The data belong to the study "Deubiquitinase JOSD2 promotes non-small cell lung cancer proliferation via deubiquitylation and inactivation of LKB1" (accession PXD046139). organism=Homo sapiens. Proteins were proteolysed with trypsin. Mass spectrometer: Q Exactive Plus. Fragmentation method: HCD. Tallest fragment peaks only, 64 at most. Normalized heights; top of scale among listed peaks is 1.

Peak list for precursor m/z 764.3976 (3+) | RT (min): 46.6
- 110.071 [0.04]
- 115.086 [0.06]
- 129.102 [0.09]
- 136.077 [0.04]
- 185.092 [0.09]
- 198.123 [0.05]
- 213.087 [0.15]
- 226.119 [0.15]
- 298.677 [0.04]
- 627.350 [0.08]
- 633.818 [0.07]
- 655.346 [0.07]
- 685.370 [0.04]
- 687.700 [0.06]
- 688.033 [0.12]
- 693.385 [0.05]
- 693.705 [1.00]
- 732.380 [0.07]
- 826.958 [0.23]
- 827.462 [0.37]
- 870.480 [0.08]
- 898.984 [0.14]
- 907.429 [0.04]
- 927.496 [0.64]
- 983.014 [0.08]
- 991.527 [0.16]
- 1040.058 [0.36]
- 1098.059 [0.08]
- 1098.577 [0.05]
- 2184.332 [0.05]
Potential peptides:
- PDPQGGSPGLRPPISPFSETVR (0.90)
Mods: none
Elemental formula: C101H159N29O32
Monoisotopic mass: 2290.1706 Da
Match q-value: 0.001
Neutral mass: 2290.171 Da
Order not fixed by the main ion series: P1-D2, P8-L10, R11-I14, S15-R22
Annotated peaks:
  185.092 a2
  198.123 internal PQ-CO
  213.087 b2
  226.119 internal PQ
  685.370 b14^2+
  693.385 y12^2+
  693.705 y20^3+
  826.958 y15^2+
  827.462 y15^2+ M+1
  870.480 y16^2+
  898.984 y17^2+
  927.496 y18^2+
  983.014 y19-NH3^2+
  991.527 y19^2+
  1040.058 y20^2+